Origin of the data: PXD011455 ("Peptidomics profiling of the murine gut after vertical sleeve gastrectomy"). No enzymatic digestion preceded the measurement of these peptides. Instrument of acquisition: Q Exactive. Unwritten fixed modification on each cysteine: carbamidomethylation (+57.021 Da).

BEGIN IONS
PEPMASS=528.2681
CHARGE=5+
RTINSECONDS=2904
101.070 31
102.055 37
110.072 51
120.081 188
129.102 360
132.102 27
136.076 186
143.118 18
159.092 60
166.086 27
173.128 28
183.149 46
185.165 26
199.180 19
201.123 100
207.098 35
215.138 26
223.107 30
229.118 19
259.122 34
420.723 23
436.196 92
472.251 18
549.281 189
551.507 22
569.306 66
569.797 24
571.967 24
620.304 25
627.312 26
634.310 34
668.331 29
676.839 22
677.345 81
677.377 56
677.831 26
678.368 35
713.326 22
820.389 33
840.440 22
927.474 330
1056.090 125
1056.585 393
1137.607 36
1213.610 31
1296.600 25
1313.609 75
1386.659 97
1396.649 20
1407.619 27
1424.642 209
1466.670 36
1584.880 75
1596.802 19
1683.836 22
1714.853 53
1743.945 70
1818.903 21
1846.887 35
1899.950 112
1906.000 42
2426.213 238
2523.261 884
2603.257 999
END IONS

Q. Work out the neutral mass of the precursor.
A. The neutral mass is 2636.304 Da, from (m/z − 1.00728) × 5.

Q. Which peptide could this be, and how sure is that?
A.
#1 NPSRPWWERYQPISYKICTR, 0.99

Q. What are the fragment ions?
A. 101.070 is immonium Q, 102.055 is immonium E, 136.076 is immonium Y, 159.092 is immonium W, 420.723 is y6^2, 436.196 is y3, 549.281 is y4, 569.306 is y9^2, 571.967 is y13^3, 677.377 is y5, 677.831 is b10-H2O^2, 840.440 is y6, 927.474 is y7, 1137.607 is y9, 1213.610 is y18^2, 1899.950 is y14, 2426.213 is y18, 2523.261 is y19

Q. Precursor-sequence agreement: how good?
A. The calculated value is m/z 528.2687, and the resulting error is -1.1 ppm.